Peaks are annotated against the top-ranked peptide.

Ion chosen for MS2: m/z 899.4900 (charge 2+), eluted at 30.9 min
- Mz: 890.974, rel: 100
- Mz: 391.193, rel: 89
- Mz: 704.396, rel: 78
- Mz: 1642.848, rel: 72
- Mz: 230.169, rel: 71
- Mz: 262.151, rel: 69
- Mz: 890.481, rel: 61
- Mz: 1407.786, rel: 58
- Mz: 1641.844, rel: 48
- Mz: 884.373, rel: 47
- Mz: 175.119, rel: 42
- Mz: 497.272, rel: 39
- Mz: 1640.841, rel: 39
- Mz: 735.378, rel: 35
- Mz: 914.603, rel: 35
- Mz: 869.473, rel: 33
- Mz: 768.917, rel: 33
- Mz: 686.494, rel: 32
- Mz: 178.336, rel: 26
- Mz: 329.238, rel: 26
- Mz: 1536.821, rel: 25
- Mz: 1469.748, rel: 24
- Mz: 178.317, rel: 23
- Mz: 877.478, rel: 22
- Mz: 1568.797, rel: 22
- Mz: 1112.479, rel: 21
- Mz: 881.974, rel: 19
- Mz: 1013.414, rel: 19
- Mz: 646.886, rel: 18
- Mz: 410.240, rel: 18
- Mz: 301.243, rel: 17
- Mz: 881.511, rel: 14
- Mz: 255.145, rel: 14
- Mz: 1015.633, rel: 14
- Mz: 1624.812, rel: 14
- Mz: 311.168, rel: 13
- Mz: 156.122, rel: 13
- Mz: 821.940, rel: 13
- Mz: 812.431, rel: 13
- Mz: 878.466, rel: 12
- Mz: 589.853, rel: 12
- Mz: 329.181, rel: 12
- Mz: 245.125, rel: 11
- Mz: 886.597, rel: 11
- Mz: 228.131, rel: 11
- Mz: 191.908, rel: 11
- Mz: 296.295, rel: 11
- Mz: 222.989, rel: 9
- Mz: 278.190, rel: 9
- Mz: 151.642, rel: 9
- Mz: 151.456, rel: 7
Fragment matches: 175.119: y1 | 262.151: y2 | 391.193: y3 | 884.373: y7 | 1013.414: y8 | 1112.479: y9 | 1469.748: y10 | 735.378: y10^2 | 329.238: b1 | 686.494: b2 | 914.603: b4 | 646.886: b7^2 | 1407.786: b8 | 704.396: b8^2 | 1536.821: b9 | 768.917: b9^2 | 812.431: b10^2 | 245.125: y2-NH3 | 301.243: a1 | 890.481: p-H2O^2 | 890.974: p-NH3^2 | 230.169: intact tag
Interpretation: [TMT6plex]-VK[TMT6plex]VETYNDESR (prob. 99%)
Mods: a TMT 6/10/11-plex tag on the N-terminus and a TMT 6/10/11-plex tag on K2
Molecular formula: C72[13C]8H130N18[15N]2O26
Intensity explained: 62%
Measured neutral mass: 1796.965 Da

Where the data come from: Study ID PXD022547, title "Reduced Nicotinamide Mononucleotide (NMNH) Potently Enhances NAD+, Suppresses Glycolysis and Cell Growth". The sample is from Homo sapiens. Sample conditions: material: cultured cells. Digest: trypsin. The fragmentation method was HCD, and the measurements were made on Orbitrap Fusion Lumos.